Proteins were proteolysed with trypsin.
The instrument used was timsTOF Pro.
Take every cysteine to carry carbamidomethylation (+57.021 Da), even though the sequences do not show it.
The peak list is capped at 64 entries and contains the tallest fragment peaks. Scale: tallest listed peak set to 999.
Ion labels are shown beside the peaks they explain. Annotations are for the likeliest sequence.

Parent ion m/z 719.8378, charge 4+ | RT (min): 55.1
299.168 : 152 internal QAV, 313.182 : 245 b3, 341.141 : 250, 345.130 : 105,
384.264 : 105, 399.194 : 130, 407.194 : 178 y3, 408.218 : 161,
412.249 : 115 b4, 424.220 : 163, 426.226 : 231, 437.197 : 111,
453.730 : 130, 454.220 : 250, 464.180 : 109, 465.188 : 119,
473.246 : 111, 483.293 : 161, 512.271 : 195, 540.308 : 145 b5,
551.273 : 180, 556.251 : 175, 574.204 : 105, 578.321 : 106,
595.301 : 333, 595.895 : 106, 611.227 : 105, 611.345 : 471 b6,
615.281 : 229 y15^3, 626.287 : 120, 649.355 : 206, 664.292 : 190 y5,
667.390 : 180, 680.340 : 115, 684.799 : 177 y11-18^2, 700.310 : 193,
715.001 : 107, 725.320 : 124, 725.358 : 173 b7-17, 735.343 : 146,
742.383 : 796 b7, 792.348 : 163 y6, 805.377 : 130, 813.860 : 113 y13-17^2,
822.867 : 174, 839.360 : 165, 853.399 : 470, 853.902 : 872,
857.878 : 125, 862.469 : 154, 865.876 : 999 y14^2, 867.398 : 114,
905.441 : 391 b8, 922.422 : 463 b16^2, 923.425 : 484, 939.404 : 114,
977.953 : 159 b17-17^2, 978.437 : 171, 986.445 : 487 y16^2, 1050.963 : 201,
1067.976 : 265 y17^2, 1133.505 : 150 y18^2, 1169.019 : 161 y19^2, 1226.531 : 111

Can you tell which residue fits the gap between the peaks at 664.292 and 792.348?
The match is glutamine (Q): gap 128.056, residue mass 128.059.

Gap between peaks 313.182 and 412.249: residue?
The observed gap, 99.067, agrees with the residue mass of valine (V), 99.068.

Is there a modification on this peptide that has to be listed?
No, none.

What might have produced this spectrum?
LQAVQAMYQISQEEHSQLQEQMEK (confident)

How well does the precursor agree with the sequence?
The theoretical m/z is 719.8443, which gives an error of -9.0 ppm.